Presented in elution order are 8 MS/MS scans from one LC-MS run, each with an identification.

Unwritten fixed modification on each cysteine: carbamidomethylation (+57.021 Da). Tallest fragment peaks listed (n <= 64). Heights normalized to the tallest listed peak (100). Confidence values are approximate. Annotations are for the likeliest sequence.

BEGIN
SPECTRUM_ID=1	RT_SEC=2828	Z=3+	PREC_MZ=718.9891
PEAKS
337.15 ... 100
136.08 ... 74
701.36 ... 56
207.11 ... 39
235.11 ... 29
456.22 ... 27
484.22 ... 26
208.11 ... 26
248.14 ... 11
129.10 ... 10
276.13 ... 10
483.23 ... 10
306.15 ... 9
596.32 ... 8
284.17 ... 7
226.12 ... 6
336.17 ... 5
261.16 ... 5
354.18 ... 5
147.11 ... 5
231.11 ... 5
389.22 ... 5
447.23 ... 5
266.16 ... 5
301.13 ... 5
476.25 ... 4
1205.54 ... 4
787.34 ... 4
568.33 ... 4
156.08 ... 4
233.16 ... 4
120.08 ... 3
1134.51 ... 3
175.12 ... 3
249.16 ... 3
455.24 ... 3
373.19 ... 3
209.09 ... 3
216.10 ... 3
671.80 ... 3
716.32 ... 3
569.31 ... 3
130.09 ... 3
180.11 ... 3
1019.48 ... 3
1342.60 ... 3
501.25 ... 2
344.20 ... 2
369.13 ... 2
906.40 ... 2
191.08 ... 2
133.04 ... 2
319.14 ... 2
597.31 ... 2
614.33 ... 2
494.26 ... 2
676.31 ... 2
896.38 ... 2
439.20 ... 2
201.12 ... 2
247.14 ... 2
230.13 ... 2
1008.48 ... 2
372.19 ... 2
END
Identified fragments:
- 129.10: y1-H2O
- 130.09: y1-NH3
- 133.04: imm C(cam)
- 136.08: imm Y
- 147.11: y1
- 207.11: a2
- 235.11: b2
- 266.16: y2-H2O
- 284.17: y2
- 306.15: b3
- 369.13: internal-CAH
- 447.23: y3
- 671.80: y11++
- 676.31: y5
- 787.34: y13++
- 906.40: y7
- 1019.48: y8
- 1134.51: y9
- 1205.54: y10
- 1342.60: y11
First choice: YAAYICAHADLTENDYHK
Confidence in the match: 99%
Organism: Treponema denticola

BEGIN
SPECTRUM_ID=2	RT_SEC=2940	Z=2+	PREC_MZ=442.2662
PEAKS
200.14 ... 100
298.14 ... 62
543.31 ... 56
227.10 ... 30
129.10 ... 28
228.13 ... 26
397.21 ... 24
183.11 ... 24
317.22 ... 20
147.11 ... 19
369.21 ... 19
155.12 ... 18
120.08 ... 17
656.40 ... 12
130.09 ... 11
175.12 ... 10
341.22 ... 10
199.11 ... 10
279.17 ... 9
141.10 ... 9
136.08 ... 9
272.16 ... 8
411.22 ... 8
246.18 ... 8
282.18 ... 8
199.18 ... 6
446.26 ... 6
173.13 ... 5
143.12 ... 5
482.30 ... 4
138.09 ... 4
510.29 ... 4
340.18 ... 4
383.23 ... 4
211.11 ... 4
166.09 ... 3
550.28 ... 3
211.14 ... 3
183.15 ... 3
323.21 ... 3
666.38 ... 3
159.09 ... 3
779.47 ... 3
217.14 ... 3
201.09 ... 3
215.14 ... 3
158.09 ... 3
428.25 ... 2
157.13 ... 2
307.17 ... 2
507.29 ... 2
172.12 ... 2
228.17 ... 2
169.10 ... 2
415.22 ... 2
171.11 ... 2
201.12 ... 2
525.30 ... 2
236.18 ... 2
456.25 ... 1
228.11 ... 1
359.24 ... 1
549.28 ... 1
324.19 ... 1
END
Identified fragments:
- 129.10: y1-H2O
- 130.09: y1-NH3
- 143.12: internal-AV-CO
- 147.11: y1
- 171.11: internal-AV
- 183.15: internal-IP-CO
- 199.11: internal-PE-CO
- 200.14: a2
- 201.09: internal-EA
- 211.11: b2-NH3
- 211.14: internal-IP
- 227.10: internal-PE
- 228.13: b2
- 228.17: y2-H2O
- 246.18: y2
- 272.16: y5++
- 298.14: internal-PEA
- 317.22: y3
- 323.21: b3-H2O
- 324.19: b3-NH3
- 340.18: internal-IPE
- 341.22: b3
- 397.21: internal-PEAV
- 411.22: internal-IPEA
- 428.25: y4-H2O
- 446.26: y4
- 525.30: y5-H2O
- 543.31: y5
- 550.28: b5-NH3
- 656.40: y6
First choice: NLIPEAVK
Confidence in the match: 99%
Organism: Treponema denticola

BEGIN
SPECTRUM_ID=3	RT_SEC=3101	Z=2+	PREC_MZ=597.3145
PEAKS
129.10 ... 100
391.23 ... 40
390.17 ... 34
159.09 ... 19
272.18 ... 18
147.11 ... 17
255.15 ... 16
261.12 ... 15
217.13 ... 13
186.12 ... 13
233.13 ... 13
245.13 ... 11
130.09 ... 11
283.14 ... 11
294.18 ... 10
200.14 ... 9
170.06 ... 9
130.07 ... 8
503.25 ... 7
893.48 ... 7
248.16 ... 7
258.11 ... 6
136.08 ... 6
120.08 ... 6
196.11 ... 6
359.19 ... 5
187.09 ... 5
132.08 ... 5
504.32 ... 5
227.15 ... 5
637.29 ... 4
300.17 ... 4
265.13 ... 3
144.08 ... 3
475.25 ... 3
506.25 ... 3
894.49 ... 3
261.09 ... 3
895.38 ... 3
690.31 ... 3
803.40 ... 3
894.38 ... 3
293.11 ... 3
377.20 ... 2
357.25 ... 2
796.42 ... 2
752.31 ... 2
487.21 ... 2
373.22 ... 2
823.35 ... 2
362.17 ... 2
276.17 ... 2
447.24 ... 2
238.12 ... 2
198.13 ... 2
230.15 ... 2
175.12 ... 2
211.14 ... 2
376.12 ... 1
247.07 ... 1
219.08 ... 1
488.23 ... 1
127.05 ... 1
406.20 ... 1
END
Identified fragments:
- 120.08: imm F
- 129.10: y1-H2O
- 130.09: y1-NH3
- 136.08: imm Y
- 147.11: y1
- 276.17: y2-H2O
- 283.14: b3-H2O
- 294.18: y2
- 373.22: y3-H2O
- 390.17: internal-PYE
- 391.23: y3
- 406.20: internal-YEI
- 447.24: y7++
- 503.25: internal-PYEI
- 504.32: y4
- 690.31: b6
- 796.42: y6
- 803.40: b7
- 893.48: y7
First choice: DGKPYEIPFK
Confidence in the match: 99%
Organism: Treponema denticola
Likely co-fragmented peptide: WLAADMEETK/2 at m/z 597.28, with y2 248.16, b2 300.17, y3 377.20, y4 506.25, y5 637.29, y6 752.31, y7 823.35, y8 894.38

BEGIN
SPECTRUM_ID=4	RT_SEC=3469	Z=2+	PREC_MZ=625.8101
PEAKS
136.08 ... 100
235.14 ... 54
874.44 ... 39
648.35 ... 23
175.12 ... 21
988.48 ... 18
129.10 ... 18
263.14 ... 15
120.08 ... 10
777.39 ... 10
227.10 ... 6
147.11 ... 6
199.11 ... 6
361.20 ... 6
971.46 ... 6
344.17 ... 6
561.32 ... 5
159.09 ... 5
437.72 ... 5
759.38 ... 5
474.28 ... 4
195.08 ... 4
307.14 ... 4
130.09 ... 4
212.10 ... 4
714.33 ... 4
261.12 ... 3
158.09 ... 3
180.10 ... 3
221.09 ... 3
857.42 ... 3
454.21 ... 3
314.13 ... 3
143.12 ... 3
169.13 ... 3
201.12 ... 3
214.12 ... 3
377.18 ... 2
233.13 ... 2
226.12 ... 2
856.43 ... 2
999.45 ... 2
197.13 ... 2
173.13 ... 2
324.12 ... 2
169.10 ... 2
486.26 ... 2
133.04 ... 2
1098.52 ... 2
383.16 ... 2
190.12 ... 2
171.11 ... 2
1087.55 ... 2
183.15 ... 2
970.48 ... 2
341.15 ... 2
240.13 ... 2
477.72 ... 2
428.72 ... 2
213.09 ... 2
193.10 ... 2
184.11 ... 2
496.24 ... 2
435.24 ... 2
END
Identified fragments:
- 136.08: imm Y
- 158.09: y1-NH3
- 159.09: imm W
- 173.13: internal-SL-CO
- 175.12: y1
- 184.11: internal-NP-CO
- 199.11: internal-PE-CO
- 201.12: internal-SL
- 212.10: internal-NP
- 214.12: internal-VN
- 227.10: internal-PE
- 235.14: a2
- 263.14: b2
- 314.13: internal-PES
- 341.15: internal-NPE
- 344.17: y2-NH3
- 361.20: y2
- 377.18: b3
- 428.72: y7-H2O++
- 437.72: y7++
- 474.28: y3
- 561.32: y4
- 648.35: y5
- 759.38: y6-H2O
- 777.39: y6
- 856.43: y7-H2O
- 857.42: y7-NH3
- 874.44: y7
- 970.48: y8-H2O
- 971.46: y8-NH3
- 988.48: y8
- 1087.55: y9
First choice: YVNPESSLWR
Confidence in the match: 99%
Organism: Treponema denticola

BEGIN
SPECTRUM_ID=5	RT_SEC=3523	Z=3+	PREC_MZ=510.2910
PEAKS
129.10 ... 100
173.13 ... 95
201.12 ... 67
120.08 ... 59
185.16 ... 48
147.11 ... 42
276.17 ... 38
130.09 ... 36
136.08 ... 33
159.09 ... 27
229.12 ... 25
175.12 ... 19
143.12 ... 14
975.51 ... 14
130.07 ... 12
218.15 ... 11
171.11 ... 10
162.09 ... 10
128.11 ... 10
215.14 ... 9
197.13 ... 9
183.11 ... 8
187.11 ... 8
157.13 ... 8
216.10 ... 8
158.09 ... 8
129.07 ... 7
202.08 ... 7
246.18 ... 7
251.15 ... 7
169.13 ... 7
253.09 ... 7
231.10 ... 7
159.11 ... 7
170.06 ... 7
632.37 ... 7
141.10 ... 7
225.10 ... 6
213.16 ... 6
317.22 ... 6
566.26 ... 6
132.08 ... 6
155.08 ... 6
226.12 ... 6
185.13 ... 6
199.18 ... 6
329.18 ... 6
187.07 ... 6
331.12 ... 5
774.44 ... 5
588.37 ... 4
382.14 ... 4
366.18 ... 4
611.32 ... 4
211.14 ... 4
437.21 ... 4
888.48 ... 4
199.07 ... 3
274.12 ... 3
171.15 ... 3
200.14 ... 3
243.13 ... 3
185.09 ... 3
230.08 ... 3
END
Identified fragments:
- 129.10: y1-H2O
- 130.09: y1-NH3
- 147.11: y1
- 185.16: a2
- 200.14: y2-H2O
- 201.12: y2-NH3
- 213.16: b2
- 218.15: y2
- 329.18: y3-H2O
- 588.37: y5
- 774.44: y7
- 888.48: y8
- 975.51: y9
First choice: VIDLLSNGEKLEAK
Confidence in the match: 99%
Organism: Treponema denticola

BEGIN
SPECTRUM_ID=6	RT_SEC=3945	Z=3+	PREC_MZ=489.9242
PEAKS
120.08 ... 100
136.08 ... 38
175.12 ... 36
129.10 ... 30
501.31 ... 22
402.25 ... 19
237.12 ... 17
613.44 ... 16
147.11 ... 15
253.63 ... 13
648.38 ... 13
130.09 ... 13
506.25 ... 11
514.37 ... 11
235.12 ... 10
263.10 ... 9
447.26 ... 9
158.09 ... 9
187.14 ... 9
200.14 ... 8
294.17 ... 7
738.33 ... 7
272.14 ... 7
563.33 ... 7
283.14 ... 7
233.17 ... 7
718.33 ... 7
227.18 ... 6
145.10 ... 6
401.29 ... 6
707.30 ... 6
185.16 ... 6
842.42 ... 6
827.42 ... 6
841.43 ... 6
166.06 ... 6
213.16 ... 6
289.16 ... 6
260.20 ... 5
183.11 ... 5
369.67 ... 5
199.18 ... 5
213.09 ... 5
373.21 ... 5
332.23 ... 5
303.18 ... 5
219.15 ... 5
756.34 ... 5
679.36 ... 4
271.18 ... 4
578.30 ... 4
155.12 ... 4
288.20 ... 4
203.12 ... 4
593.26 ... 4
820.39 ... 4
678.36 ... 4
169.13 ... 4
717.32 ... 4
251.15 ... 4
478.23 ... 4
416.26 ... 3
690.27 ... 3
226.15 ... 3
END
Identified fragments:
- 120.08: imm F
- 158.09: y1-NH3
- 175.12: y1
- 272.14: y2-NH3
- 289.16: y2
- 402.25: y3
- 478.23: b4
- 501.31: y4
- 593.26: b5
- 648.38: y5
- 690.27: b6-NH3
- 707.30: b6
- 820.39: b7
First choice: KSFDDNLFVLNR
Confidence in the match: 99%
Organism: Treponema denticola
Likely co-fragmented peptide: RHPDYSVVLLLR/3 at m/z 489.95, with y2 288.20, b2 294.17, y3 401.29, b4 506.25, y4 514.37, y5 613.44, b6 756.34

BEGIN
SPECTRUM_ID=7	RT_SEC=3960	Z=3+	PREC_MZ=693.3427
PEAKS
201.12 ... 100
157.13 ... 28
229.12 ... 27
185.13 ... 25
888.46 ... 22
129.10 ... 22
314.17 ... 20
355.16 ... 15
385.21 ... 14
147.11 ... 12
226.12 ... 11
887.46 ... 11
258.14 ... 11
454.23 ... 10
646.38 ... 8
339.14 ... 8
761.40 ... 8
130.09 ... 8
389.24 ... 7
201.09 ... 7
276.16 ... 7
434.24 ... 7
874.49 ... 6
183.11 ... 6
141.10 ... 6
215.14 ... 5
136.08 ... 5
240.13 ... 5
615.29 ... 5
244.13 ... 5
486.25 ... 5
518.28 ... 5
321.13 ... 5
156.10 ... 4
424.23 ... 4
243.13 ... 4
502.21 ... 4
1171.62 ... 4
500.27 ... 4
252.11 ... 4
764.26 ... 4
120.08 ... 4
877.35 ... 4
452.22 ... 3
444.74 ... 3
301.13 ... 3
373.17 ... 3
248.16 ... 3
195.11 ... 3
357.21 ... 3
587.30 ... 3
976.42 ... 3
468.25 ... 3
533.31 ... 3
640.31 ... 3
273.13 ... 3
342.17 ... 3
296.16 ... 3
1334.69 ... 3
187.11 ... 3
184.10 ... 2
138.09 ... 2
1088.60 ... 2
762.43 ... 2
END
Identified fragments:
- 129.10: y1-H2O
- 130.09: y1-NH3
- 136.08: imm Y
- 147.11: y1
- 201.12: a2
- 229.12: b2
- 258.14: y2-H2O
- 276.16: y2
- 321.13: internal-SNH-H2O
- 339.14: internal-SNH
- 355.16: internal-DKE-H2O
- 357.21: internal-IDK
- 373.17: internal-DKE
- 389.24: y3
- 452.22: internal-LSNH
- 486.25: internal-IDKE
- 500.27: y4-H2O
- 502.21: internal-SNHY
- 518.28: y4
- 646.38: y5
- 761.40: y6
- 874.49: y7
- 1171.62: y10-CH4SO
- 1334.69: y11-CH4SO
First choice: DLLSNHYM(ox)DVIDKEIEK
Confidence in the match: 99%
Organism: Treponema denticola
Likely co-fragmented peptide: AIEAIPQEVWTK/2 at m/z 692.88, with b2 185.13, y2 248.16, b3 314.17, b4 385.21, y3 434.24, y4 533.31, y7 887.46

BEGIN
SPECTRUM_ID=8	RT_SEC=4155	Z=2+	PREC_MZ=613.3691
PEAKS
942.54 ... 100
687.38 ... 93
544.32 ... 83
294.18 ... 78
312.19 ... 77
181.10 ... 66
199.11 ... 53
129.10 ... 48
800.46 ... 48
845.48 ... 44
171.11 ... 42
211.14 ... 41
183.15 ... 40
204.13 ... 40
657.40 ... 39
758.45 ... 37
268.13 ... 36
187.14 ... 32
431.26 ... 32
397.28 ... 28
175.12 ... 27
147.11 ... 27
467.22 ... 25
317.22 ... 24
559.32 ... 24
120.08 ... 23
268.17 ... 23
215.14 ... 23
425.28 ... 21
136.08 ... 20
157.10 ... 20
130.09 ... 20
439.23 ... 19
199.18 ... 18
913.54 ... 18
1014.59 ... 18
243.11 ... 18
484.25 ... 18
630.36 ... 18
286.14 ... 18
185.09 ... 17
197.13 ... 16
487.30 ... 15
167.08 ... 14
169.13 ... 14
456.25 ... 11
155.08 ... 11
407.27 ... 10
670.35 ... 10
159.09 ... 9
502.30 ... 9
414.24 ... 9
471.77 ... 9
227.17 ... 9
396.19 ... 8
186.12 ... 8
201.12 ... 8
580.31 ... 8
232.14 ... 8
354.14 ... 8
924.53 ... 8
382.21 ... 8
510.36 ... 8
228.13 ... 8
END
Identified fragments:
- 171.11: b2
- 175.12: y1
- 228.13: internal-IGG
- 232.14: y2
- 268.13: internal-PST-H2O
- 268.17: internal-GIP
- 286.14: internal-PST
- 414.24: y9-H2O++
- 471.77: y10++
- 487.30: y5
- 544.32: y6
- 657.40: y7
- 758.45: y8
- 845.48: y9
- 924.53: y10-H2O
- 942.54: y10
First choice: LGIPSTIGGVVGR
Confidence in the match: 99%
Organism: Treponema denticola

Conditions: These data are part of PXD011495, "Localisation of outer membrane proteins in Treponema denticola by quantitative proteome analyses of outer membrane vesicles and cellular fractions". This one is from Treponema denticola ATCC 35405. SDS-PAGE for 6 min, in-gel trypsin digestion, Orbitrap (Q Exactive) LC-MS/MS, label-free quantification with MaxQuant. Proteins were digested with trypsin. The spectra were recorded on Q Exactive.